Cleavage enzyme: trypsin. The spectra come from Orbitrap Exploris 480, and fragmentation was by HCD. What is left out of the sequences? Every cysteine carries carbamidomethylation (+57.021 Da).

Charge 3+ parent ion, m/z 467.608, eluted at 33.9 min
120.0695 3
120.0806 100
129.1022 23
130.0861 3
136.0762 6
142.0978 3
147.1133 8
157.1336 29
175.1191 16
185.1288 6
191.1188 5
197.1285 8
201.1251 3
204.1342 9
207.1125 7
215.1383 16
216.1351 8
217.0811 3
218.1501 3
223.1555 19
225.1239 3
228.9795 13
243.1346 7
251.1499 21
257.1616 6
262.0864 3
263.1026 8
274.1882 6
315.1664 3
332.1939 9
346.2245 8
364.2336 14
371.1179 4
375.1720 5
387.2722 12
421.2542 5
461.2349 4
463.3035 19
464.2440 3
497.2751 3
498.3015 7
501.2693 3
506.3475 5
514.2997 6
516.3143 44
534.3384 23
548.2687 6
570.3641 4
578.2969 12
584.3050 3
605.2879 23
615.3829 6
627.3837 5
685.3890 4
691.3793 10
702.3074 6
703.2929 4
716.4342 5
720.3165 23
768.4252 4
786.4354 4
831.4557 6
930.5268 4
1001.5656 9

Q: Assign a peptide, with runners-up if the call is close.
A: AISKAVDTVEIVR
Reliability: firm, 99%
Alternative assignments: -

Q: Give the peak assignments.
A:
ion	m/z
a2	157.1336
y1	175.1191
b2	185.1288
y2-NH3	257.1616
y2	274.1882
y3	387.2722
y4-H2O	498.3015
y4	516.3143
b6	570.3641
y5	615.3829
b7	685.3890
y6	716.4342
b8-H2O	768.4252
b8	786.4354
y7	831.4557
y8	930.5268
y9	1001.5656
Apparently also in the isolation window: HILVAFDGSENAK/3 at m/z 467.58, with y1 147.1133, y2 218.1501, b2 251.1499, y3 332.1939, b3 364.2336, y4 461.2349, b4 463.3035, b5 534.3384, y5 548.2687, y6 605.2879, y7 720.3165